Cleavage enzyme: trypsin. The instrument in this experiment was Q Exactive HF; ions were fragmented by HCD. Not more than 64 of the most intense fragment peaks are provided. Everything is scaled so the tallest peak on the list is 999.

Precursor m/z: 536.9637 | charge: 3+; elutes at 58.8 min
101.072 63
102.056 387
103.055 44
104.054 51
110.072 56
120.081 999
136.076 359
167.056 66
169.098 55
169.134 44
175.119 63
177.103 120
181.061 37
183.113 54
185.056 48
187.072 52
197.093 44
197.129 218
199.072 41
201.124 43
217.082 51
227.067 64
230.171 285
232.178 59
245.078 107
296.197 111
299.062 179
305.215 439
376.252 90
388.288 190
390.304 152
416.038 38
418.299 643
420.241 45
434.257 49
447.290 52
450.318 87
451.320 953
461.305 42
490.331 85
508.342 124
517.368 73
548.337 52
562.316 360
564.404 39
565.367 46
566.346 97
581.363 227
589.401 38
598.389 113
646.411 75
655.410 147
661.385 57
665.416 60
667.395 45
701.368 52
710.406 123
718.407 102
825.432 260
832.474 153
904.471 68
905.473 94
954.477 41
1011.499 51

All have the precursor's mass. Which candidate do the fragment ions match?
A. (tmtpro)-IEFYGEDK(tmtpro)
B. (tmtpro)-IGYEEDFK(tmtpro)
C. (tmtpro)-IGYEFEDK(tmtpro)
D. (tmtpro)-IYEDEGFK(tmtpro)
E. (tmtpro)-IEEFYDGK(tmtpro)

It's D: (tmtpro)-IYEDEGFK(tmtpro). For the b and y ions, the match counts are 3 for A, 4 for B, 3 for C, 9 for D and 3 for E.

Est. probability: 99%
Peaks accounted for:
120.081 → imm(F)
451.320 → y1
418.299 → b1
305.215 → intact tag
102.056 → imm(E)
136.076 → imm(Y)
825.432 → b4
581.363 → b2
390.304 → a1
655.410 → y3
710.406 → b3
598.389 → y2
245.078 → int ED
227.067 → int ED-H2O
187.072 → int EG
217.082 → int ED-CO
1011.499 → b6
954.477 → b5